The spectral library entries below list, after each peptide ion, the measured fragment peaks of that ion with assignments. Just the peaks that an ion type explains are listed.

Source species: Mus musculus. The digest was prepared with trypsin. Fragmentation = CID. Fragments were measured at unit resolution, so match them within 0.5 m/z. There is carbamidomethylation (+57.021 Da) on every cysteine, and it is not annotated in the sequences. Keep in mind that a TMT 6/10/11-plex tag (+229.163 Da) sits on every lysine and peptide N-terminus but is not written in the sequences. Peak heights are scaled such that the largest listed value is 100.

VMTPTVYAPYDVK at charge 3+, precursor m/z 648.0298
376.1 28 y1
425.7 64 y5^2+
429.7 4 b6^2+
461.2 14 y6^2+
475.1 8 y2
511.2 37 b7^2+
546.8 100 b8^2+
590.1 5 y3
783.8 21 b12^2+
850.2 63 y5
851.4 9 y5 isotope
921.2 5 y6
1021.3 6 b7
1092.3 25 b8
1093.2 7 b8 isotope
Confidence: 99%

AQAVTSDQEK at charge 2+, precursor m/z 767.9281
273.3 6 a1
301.3 12 b1
376.4 26 y1
429.3 22 b2
500.3 27 b3
505.3 10 y2
571.3 5 a4
599.4 49 b4
600.4 3 b4 isotope
615.4 9 y3-18
616.4 14 y3-17
633.4 99 y3
634.3 7 y3 isotope
730.3 2 y4-18
748.4 10 y4
758.8 37 precursor-18^2+
787.4 8 b6
835.4 19 y5
902.5 100 b7
903.5 14 b7 isotope
936.5 51 y6
937.5 5 y6 isotope
1030.5 7 b8
1035.5 23 y7
1036.5 3 y7 isotope
1106.6 23 y8
1107.7 3 y8 isotope
1159.6 26 b9
1234.7 12 y9
Confidence: 99%

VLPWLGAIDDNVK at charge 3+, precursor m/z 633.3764
376.2 48 y1
377.2 12 y1 isotope
442.3 2 b2
448.3 6 b6^2+
466.8 3 y6^2+
475.3 5 y2
476.3 2 y2 isotope
484.0 25 b7^2+
530.9 2 y8^2+
540.5 39 b8^2+
589.3 4 y3
590.5 1 y3 isotope
627.6 12 precursor-18^3+
655.4 3 b10^2+
704.3 4 y4
705.3 2 y4 isotope
712.4 6 b11^2+
725.2 3 b4
726.3 2 b4 isotope
762.1 100 b12^2+
802.3 6 y5-17
803.3 2 y5-17 isotope
819.3 11 y5
820.3 4 y5 isotope
838.3 3 b5
839.3 2 b5 isotope
966.4 6 b7
967.5 4 b7 isotope
Confidence: 99%

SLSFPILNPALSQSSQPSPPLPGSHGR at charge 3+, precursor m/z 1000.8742
459.4 45 y9^2+
517.1 8 b3
551.3 15 y11^2+ or b8^2+
599.7 9 b9^2+
610.1 73 y6
611.1 32 y6 isotope
635.4 23 b10^2+
664.1 29 b4
665.1 12 b4 isotope
691.9 12 b11^2+
820.3 7 y8
842.8 27 b14^2+
874.4 21 b6
895.6 9 y26^3+
917.2 31 y9
918.3 18 y9 isotope
951.0 20 b16^2+ or y19^2+
1101.3 100 y11
1102.4 73 y11 isotope
1169.2 12 y23^2+
1316.4 8 y13
1382.5 23 b11
1383.5 20 b11 isotope
1385.6 18 b25^2+
1403.4 7 y14
1404.5 7 b26-18^2+
1414.2 9 b26^2+
1618.5 9 y16
1619.5 7 y16 isotope
Confidence: 99%